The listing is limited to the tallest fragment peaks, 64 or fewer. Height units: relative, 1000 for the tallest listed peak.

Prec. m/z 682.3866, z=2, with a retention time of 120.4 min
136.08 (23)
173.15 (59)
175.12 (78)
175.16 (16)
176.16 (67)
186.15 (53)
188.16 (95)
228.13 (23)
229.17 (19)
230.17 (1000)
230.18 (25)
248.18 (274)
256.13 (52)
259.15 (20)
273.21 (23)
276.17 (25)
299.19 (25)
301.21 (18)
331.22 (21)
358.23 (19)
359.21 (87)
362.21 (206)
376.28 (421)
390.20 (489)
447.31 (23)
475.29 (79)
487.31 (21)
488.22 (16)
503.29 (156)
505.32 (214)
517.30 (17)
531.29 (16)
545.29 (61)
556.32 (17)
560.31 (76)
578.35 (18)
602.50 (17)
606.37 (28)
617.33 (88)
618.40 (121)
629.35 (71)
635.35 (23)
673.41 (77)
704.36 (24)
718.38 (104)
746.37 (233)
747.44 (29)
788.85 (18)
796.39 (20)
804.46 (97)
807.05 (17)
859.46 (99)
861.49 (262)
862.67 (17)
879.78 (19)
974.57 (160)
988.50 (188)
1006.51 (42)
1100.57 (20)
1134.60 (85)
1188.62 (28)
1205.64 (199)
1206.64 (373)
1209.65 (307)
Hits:
- [TMT6plex]-C[Carbamidomethyl]IGGEIEK[TMT6plex] (very high, 99%)
Modified residues: a TMT 6/10/11-plex tag on the N-terminus, carbamidomethylation on C1 and a TMT 6/10/11-plex tag on K8; Calculated mass: 1362.7583 Da; Error: +0.3 ppm; Explained intensity: 61%; Backbone bonds with an ion: 7 of 7; Protein's organism: Homo sapiens
What each peak is: internal IGG at 228.13, cleaved tag at 230.17, a1 at 362.21, y1 at 376.28, b1 at 390.20, a2 at 475.29, y2-H2O at 487.31, b2 at 503.29, y2 at 505.32, b3 at 560.31, b4 at 617.33, y3 at 618.40, a5 at 718.38, b5 at 746.37, y4 at 747.44, y5 at 804.46, b6 at 859.46, y6 at 861.49, y7 at 974.57, b7 at 988.50

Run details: The sample originates from Homo sapiens. Enzymatic digestion was performed using trypsin. Setup: Q Exactive, HCD.